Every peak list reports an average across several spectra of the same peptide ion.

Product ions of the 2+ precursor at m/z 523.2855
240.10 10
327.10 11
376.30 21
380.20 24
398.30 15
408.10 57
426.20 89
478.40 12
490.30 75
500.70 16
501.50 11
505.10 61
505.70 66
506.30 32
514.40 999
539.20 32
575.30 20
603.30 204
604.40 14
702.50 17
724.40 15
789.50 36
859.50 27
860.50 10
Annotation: 240.10 b2-17, 376.30 y4, 426.20 b4-17, 490.30 y5, 514.40 precursor-18^2, 539.20 b5-17, 603.30 y6, 604.40 y6+i, 789.50 y8
Top hit: QQSVLNASAK (0.99)
Modifications: none; Elemental formula: C43H76N14O16; Monoisotopic mass: 1044.5564 Da; Share of listed intensity explained: 79%; Protein: SWI/SNF and RSC complexes subunit ssr3 (ssr3, Q9P7S3); Order taken from the database: S3-V4, A7-K10

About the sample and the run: Derived from Schizosaccharomyces pombe. Fragmentation | CID. Fragment masses are of low resolution, good to about 0.5 m/z.